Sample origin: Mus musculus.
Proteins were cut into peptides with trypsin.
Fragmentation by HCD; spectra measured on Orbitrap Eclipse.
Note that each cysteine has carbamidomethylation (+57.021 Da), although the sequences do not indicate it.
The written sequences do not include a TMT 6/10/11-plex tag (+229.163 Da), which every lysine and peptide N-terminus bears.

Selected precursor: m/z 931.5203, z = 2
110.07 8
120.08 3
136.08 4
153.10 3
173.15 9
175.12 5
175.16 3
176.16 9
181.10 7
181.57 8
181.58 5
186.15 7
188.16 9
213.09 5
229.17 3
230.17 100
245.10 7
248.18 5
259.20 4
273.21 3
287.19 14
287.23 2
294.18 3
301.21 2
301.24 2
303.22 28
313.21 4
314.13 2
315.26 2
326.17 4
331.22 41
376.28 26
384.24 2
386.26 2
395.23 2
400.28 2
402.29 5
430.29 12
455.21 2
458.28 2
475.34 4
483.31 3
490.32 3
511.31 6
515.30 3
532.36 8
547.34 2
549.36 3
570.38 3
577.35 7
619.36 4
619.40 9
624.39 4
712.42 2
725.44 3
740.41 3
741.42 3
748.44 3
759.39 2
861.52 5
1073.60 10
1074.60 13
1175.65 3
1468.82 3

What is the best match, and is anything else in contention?
* TPM[Oxidation]ITPDLESGVK: 99%

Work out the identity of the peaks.
230.17 [whole tag], 303.22 [a1], 314.13 [TPD internal], 326.17 [PDL internal], 331.22 [b1], 376.28 [y1], 400.28 [a2], 455.21 [PDLE internal], 475.34 [y2], 511.31 [b3-CH4SO], 532.36 [y3], 619.40 [y4], 624.39 [b4-CH4SO], 725.44 [b5-CH4SO], 748.44 [y5], 861.52 [y6], 1073.60 [y8], 1074.60 [y8 iso1]

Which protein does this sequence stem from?
Plexin-A4 (Plxna4, Q80UG2), residues 1637 to 1649.

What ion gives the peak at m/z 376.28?
For m/z 376.28, the assignment is y1: the last residue (K), charge 1+.

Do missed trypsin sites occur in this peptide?
Zero.